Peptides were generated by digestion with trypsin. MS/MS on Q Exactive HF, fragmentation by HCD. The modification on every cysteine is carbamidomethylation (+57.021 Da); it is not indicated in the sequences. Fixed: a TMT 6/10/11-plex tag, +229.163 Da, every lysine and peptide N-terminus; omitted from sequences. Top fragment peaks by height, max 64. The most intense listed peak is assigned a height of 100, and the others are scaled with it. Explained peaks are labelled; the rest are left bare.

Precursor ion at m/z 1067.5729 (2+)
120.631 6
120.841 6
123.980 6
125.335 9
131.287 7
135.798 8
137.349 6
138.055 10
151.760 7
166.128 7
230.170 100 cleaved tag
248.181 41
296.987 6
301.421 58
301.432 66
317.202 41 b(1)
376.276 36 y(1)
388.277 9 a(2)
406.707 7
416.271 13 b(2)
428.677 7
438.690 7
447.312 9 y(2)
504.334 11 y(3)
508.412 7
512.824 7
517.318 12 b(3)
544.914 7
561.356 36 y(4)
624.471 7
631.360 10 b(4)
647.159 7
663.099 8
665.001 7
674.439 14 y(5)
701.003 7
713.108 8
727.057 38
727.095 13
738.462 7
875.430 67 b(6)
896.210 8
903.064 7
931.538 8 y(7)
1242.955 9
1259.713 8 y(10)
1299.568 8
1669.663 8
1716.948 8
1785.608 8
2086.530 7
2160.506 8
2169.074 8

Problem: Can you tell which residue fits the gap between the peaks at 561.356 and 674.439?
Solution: That is a gap of 113.083, so it matches leucine or isoleucine (L/I) (residue mass 113.084).

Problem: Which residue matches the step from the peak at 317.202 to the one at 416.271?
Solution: Gap: 99.069 | Match: valine (V) | Residue mass: 99.068

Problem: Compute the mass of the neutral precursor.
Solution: 2133.131 Da; that is (m/z − 1.00728) times 2.

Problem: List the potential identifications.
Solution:
#1 SVTNEDVTQEQLGGAK | 99%

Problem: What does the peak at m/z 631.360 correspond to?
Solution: The peak at m/z 631.360 is assigned to b(4), which represents the first 4 residues (SVTN), charge 1+.

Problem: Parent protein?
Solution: Propionyl-CoA carboxylase beta chain, mitochondrial (Pccb, Q99MN9), residues 235 to 250.